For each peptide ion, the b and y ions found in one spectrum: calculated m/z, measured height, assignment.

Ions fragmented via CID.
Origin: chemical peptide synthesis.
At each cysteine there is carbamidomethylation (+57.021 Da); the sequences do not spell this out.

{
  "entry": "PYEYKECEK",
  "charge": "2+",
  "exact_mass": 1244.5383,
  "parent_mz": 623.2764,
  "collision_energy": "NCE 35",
  "ms2": [[261.123,0.277,"b2"],[276.155,0.028,"y2"],[283.118,0.001,"y4++"],[341.166,0.003,"b5++"],[347.165,0.004,"y5++"],[390.166,0.356,"b3"],[405.687,0.003,"b6++"],[428.697,0.040,"y6++"],[436.186,0.220,"y3"],[485.702,0.023,"b7++"],[493.218,0.070,"y7++"],[550.224,0.038,"b8++"],[553.229,0.204,"b4"],[565.229,0.353,"y4"],[574.750,0.866,"y8++"],[681.324,0.102,"b5"],[693.324,0.333,"y5"],[810.367,0.076,"b6"],[856.387,0.803,"y6"],[970.398,0.045,"b7"],[985.430,1.000,"y7"],[1099.440,0.202,"b8"],[1148.493,0.158,"y8"]]
}

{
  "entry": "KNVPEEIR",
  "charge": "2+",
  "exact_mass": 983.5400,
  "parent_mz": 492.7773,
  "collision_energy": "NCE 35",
  "ms2": [[175.119,0.113,"y1"],[220.137,0.009,"b4++"],[243.145,0.079,"b2"],[288.203,0.456,"y2"],[322.174,0.051,"y5++"],[342.214,0.167,"b3"],[349.179,0.045,"b6++"],[405.721,0.073,"b7++"],[417.246,0.091,"y3"],[428.730,0.355,"y7++"],[439.266,0.313,"b4"],[546.288,0.092,"y4"],[568.309,0.088,"b5"],[643.341,1.000,"y5"],[697.352,0.363,"b6"],[742.409,0.368,"y6"],[810.436,0.118,"b7"],[856.452,0.862,"y7"]]
}

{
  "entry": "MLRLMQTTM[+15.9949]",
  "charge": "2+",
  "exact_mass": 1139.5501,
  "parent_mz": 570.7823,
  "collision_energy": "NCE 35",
  "ms2": [[166.053,0.178,"y1"],[245.132,0.046,"b2"],[257.662,0.001,"b4++"],[267.101,0.334,"y2"],[368.149,0.429,"y3"],[387.212,0.008,"b6++"],[401.233,0.354,"b3"],[437.736,0.021,"b7++"],[448.720,0.004,"y7++"],[488.259,0.076,"b8++"],[496.207,0.547,"y4"],[505.262,0.021,"y8++"],[514.317,0.248,"b4"],[627.248,0.130,"y5"],[645.357,0.826,"b5"],[740.332,0.243,"y6"],[773.416,1.000,"b6"],[874.464,0.484,"b7"],[896.433,0.155,"y7"],[975.511,0.986,"b8"],[1009.517,0.021,"y8"]]
}

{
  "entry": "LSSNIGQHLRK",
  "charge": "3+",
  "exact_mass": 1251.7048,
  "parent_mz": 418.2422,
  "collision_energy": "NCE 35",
  "ms2": [[147.113,0.001,"y1"],[201.123,0.078,"b2"],[208.653,0.001,"y3++"],[277.182,0.003,"y4++"],[288.155,0.002,"b3"],[303.214,0.003,"y2"],[369.722,0.066,"y6++"],[419.214,0.001,"b8++"],[426.264,0.020,"y7++"],[475.756,0.001,"b9++"],[483.286,0.045,"y8++"],[515.282,0.004,"b5"],[526.802,1.000,"y9++"],[553.357,0.009,"y4"],[553.807,0.012,"b10++"],[570.318,0.751,"y10++"],[681.415,0.001,"y5"],[700.362,0.001,"b7"],[738.437,0.003,"y6"],[837.421,0.001,"b8"],[851.521,0.001,"y7"],[950.505,0.001,"b9"],[965.564,0.001,"y8"]]
}

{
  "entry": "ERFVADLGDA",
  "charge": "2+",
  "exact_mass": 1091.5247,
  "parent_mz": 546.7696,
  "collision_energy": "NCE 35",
  "ms2": [[205.082,0.071,"y2"],[262.103,0.093,"y3"],[286.151,0.117,"b2"],[302.166,0.001,"b5++"],[359.680,0.003,"b6++"],[375.187,0.126,"y4"],[416.222,0.164,"b7++"],[433.219,0.022,"b3"],[444.732,0.045,"b8++"],[490.214,0.139,"y5"],[502.246,1.000,"b9++"],[532.288,0.133,"b4"],[561.251,0.091,"y6"],[603.325,0.182,"b5"],[660.320,0.016,"y7"],[718.352,0.212,"b6"],[807.388,0.044,"y8"],[831.436,0.335,"b7"],[888.457,0.169,"b8"],[963.489,0.001,"y9"],[1003.484,0.032,"b9"]]
}

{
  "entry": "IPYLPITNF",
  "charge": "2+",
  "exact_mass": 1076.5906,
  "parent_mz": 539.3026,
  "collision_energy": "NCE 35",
  "ms2": [[166.086,0.241,"y1"],[211.144,0.041,"b2"],[280.129,0.167,"y2"],[374.207,0.271,"b3"],[381.177,0.172,"y3"],[487.292,0.489,"b4"],[494.261,0.043,"y4"],[591.314,0.395,"y5"],[697.428,0.514,"b6"],[798.476,0.414,"b7"],[867.461,0.016,"y7"],[912.519,1.000,"b8"]]
}

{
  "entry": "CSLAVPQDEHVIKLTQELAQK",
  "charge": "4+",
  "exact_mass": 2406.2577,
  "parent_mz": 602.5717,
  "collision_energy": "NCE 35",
  "ms2": [[230.150,0.009,"y4++"],[248.070,0.038,"b2"],[275.171,0.002,"y2"],[294.671,0.001,"y5++"],[346.208,0.006,"y3"],[353.545,0.009,"y9+++"],[361.154,0.058,"b3"],[391.240,0.002,"y10+++"],[409.224,0.001,"y7++"],[424.262,0.002,"y11+++"],[432.191,0.035,"b4"],[459.293,0.011,"y4"],[465.766,0.006,"y8++"],[469.949,0.027,"y12+++"],[493.254,0.003,"b13+++"],[512.963,0.057,"y13+++"],[529.814,0.015,"y9++"],[531.260,0.038,"b5"],[551.305,0.009,"y14+++"],[564.631,0.008,"b15+++"],[569.253,0.006,"b10++"],[586.356,0.035,"y10++"],[588.335,0.025,"y5"],[593.992,0.085,"y15+++"],[607.317,0.003,"b16+++"],[626.342,1.000,"y16+++"],[628.312,0.013,"b6"],[635.890,0.023,"y11++"],[650.331,0.004,"b17+++"],[659.365,0.216,"y17+++"],[675.330,0.006,"b12++"],[683.044,0.094,"y18+++"],[704.420,0.028,"y12++"],[711.705,0.016,"b19+++"],[716.394,0.017,"y6"],[749.750,0.019,"y20+++"],[754.391,0.006,"b20+++"],[756.371,0.004,"b7"],[768.941,0.021,"y13++"],[817.441,0.017,"y7"],[826.454,0.029,"y14++"],[846.443,0.013,"b15++"],[871.398,0.004,"b8"],[890.484,0.019,"y15++"],[930.525,0.021,"y8"],[939.010,0.289,"y16++"],[974.993,0.001,"b17++"],[988.544,0.014,"y17++"],[1000.440,0.001,"b9"],[1024.063,0.005,"y18++"],[1058.620,0.004,"y9"],[1080.605,0.001,"y19++"],[1171.704,0.002,"y10"],[1651.901,0.001,"y14"]]
}

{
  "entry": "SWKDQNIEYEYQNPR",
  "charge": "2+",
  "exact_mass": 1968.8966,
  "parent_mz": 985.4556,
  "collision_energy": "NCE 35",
  "ms2": [[272.172,0.002,"y2"],[386.215,0.109,"y3"],[402.214,0.022,"b3"],[485.225,0.005,"y7++"],[501.238,0.003,"b8++"],[514.273,0.131,"y4"],[517.241,0.149,"b4"],[606.288,0.015,"y9++"],[645.299,0.082,"b5"],[647.291,0.022,"b10++"],[677.337,0.548,"y5"],[727.339,0.038,"y11++"],[759.342,0.096,"b6"],[792.852,0.013,"b12++"],[806.379,0.346,"y6"],[848.900,0.329,"y13++"],[849.873,0.487,"b13++"],[872.426,0.231,"b7"],[898.400,0.015,"b14++"],[941.940,0.187,"y14++"],[969.442,0.652,"y7"],[1001.469,0.093,"b8"],[1098.485,1.000,"y8"],[1164.532,0.099,"b9"],[1211.569,0.339,"y9"],[1293.575,0.184,"b10"],[1325.612,0.260,"y10"],[1453.671,0.235,"y11"],[1456.638,0.062,"b11"],[1568.698,0.366,"y12"],[1584.697,0.094,"b12"],[1696.792,0.017,"y13"],[1698.740,0.134,"b13"]]
}

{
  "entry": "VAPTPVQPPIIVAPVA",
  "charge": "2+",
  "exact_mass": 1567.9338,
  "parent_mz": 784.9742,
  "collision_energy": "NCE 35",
  "ms2": [[268.166,0.019,"b3"],[286.176,0.292,"y3"],[357.213,0.092,"y4"],[369.213,0.016,"b4"],[456.282,0.031,"y5"],[466.266,0.014,"b5"],[565.334,0.069,"b6"],[569.366,0.135,"y6"],[682.450,0.106,"y7"],[693.393,0.962,"b7"],[790.446,0.001,"b8"],[876.555,1.000,"y9"],[887.499,0.031,"b9"],[1000.583,0.189,"b10"],[1004.614,0.060,"y10"],[1113.667,0.111,"b11"],[1200.735,0.021,"y12"],[1212.735,0.293,"b12"],[1283.772,0.697,"b13"],[1301.783,0.006,"y13"],[1380.825,0.005,"b14"],[1398.836,0.003,"y14"],[1469.873,0.002,"y15"]]
}

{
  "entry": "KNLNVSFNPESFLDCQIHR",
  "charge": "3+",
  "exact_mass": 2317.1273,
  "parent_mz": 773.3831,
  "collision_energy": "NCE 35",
  "ms2": [[243.145,0.023,"b2"],[277.164,0.018,"y4++"],[285.174,0.001,"b5++"],[312.178,0.218,"y2"],[328.690,0.008,"b6++"],[356.229,0.035,"b3"],[357.179,0.136,"y5++"],[402.224,0.012,"b7++"],[414.693,0.100,"y6++"],[425.262,0.174,"y3"],[459.246,0.027,"b8++"],[470.272,0.020,"b4"],[471.235,0.087,"y7++"],[507.772,0.043,"b9++"],[544.769,0.135,"y8++"],[553.320,0.147,"y4"],[569.341,0.243,"b5"],[572.293,0.037,"b10++"],[588.285,0.226,"y9++"],[615.809,0.055,"b11++"],[656.373,0.059,"b6"],[689.344,0.136,"b12++"],[701.333,0.547,"y11++"],[713.351,0.446,"y5"],[745.886,0.144,"b13++"],[758.354,0.246,"y12++"],[803.399,0.171,"b14++"],[803.441,0.171,"b7"],[828.378,0.790,"y6"],[831.888,0.128,"y13++"],[875.404,0.782,"y14++"],[883.414,0.085,"b15++"],[917.484,0.499,"b8"],[924.939,0.264,"y15++"],[941.462,0.439,"y7"],[947.444,0.071,"b16++"],[981.960,0.458,"y16++"],[1003.986,0.053,"b17++"],[1014.537,0.012,"b9"],[1038.502,0.411,"y17++"],[1072.515,0.372,"b18++"],[1088.531,0.230,"y8"],[1095.523,1.000,"y18++"],[1143.579,0.115,"b10"],[1175.563,0.382,"y9"],[1230.611,0.063,"b11"],[1304.605,0.040,"y10"],[1377.680,0.059,"b12"],[1401.658,0.136,"y11"],[1490.764,0.031,"b13"],[1515.701,0.014,"y12"],[1605.791,0.072,"b14"],[1662.769,0.004,"y13"],[1749.801,0.012,"y14"],[1893.880,0.002,"b16"]]
}